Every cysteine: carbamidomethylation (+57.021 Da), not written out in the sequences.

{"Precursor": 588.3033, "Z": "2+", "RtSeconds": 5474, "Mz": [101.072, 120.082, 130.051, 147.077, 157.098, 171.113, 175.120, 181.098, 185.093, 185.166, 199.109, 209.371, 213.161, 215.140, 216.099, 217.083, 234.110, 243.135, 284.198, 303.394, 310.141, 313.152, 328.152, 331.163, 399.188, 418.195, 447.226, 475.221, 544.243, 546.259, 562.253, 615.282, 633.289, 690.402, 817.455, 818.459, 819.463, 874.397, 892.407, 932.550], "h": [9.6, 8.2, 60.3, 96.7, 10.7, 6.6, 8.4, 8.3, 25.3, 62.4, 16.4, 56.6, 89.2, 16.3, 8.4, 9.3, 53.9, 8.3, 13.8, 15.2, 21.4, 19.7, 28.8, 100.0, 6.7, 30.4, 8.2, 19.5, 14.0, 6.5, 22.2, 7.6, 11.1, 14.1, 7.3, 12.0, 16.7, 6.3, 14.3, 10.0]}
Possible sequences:
1) VLAPTEFSPSQ | 0.99
Modified residues: none | Monoisotopic mass: 1174.5870 Da | Error: +4.3 ppm | Share of listed intensity explained: 78% | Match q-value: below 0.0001 | Source protein: Protein NipSnap (Nipsnap, Q9VXK0) | Position in protein: 263-273
Peak labels:
- 331.163: y3
- 147.077: y1
- 213.161: b2
- 185.166: a2
- 130.051: y1-NH3
- 234.110: y2
- 418.195: y4
- 328.152: internal PTE
- 185.093: internal SP
- 562.253: internal PTEFS
- 310.141: internal PTE-H2O
- 313.152: y3-H2O
- 475.221: internal PTEF
- 199.109: internal PT
- 892.407: y8
- 284.198: b3
- 157.098: internal SP-CO
- 101.072: imm Q
- 217.083: y2-NH3
- 216.099: y2-H2O
- 181.098: internal PT-H2O
- 120.082: imm F
- 399.188: internal APTE
- 171.113: internal PT-CO
- 874.397: y8-H2O

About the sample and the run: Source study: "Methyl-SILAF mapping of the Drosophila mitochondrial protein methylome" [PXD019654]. The sample under study is from Drosophila melanogaster. Larvae grown on holidic food with light or isotope-labelled serine; total larval proteins reduced, alkylated, trypsin-digested, desalted on C18; LC-MS/MS on Q Exactive HF. Enzyme used for proteolysis: trypsin. The technique used to fragment the peptides was HCD.